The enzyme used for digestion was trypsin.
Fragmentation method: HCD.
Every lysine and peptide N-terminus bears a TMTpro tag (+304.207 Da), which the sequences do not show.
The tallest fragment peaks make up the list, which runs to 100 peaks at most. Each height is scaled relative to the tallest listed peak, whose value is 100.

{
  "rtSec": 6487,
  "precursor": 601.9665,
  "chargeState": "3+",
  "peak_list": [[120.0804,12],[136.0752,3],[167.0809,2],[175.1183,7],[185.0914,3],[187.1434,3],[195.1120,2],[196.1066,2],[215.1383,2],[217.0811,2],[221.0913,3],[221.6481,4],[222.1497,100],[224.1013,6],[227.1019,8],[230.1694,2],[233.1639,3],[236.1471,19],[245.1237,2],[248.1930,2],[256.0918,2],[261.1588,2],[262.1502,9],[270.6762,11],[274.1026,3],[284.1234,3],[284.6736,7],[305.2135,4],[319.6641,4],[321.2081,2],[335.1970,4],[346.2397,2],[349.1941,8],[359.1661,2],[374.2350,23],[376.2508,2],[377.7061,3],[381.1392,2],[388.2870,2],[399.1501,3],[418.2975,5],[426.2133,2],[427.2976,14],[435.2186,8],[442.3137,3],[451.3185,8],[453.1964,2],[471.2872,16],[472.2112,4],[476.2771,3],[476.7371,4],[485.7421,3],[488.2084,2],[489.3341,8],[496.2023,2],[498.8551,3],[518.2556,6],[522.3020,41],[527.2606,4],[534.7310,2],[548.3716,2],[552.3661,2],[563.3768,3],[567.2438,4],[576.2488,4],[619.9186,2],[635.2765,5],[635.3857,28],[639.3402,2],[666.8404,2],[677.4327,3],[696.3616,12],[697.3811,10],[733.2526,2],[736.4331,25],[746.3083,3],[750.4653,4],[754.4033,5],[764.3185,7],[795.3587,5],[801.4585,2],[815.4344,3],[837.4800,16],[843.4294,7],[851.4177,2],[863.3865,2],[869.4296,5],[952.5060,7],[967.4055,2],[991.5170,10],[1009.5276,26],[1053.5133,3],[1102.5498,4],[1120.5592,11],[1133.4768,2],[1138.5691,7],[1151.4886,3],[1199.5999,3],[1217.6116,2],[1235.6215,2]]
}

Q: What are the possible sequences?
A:
#1 S[+79.9663]PPEGDTTLFLSR [0.99]

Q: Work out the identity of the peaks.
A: 120.0804 F immonium, 175.1183 y1, 245.1237 y2-NH3, 256.0918 internal GDT-H2O, 262.1502 y2, 274.1026 internal GDT, 284.1234 internal PEG, 305.2135 intact tag, 399.1501 internal PEGD, 471.2872 b2-H3PO4, 472.2112 b1, 496.2023 internal PPEGD, 522.3020 y4, 635.3857 y5, 666.8404 y12(2+), 697.3811 b4-H3PO4, 736.4331 y6, 754.4033 b5-H3PO4, 795.3587 b4, 837.4800 y7, 869.4296 b6-H3PO4, 952.5060 y8, 967.4055 b6, 991.5170 y9-H2O, 1009.5276 y9, 1120.5592 y10-H2O, 1138.5691 y10, 1151.4886 b8-H2O, 1217.6116 y11-H2O, 1235.6215 y11

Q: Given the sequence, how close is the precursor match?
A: m/z (calc) = 601.9665; error = 0.0 ppm.

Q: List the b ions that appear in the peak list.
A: b1, b4 and b6.

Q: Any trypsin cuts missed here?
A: No missed sites.